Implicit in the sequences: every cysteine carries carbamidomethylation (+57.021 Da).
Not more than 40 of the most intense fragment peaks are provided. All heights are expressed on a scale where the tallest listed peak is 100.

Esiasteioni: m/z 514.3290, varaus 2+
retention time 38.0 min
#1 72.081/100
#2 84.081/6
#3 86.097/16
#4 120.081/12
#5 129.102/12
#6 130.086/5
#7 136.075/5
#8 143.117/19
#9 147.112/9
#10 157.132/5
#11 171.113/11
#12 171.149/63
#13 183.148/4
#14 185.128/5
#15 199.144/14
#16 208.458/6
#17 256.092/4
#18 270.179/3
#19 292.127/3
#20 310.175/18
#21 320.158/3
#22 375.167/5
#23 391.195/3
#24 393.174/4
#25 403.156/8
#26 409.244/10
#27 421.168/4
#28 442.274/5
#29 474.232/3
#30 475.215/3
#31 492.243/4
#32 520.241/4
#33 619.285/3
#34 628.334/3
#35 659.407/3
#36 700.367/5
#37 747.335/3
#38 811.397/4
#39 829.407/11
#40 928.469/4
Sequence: GIVVGIKVDK
Confidence in the match: good, 90%
Chemical formula: C47H86N12O13 | Error: -0.3 ppm | Share of listed intensity explained: 63% | Backbone bonds with an ion: 4 of 9 | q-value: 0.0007 | Protein match: Fructose-bisphosphate aldolase (ALDOC, A0ABI7ZFD5) | Protein's organism: Felis catus | Order not fixed by the main ion series: G1-I2, G5-D9
Peak assignments: y1 +K (147.112), y6 (659.407), b2 +GI (171.113), b3 +V (270.179), y1-H2O (129.102), y1-NH3 (130.086), a2 (143.117), VV-CO internal (171.149), VV internal (199.144), Imm-V (72.081), Imm-K-NH3 (84.081), Imm-L/I (86.097)

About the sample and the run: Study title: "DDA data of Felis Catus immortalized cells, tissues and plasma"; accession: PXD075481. The sample derives from Felis catus. Recorded for this sample: material: brain tissue; health: healthy. The digestion used trypsin. Setup: Q Exactive HF, HCD.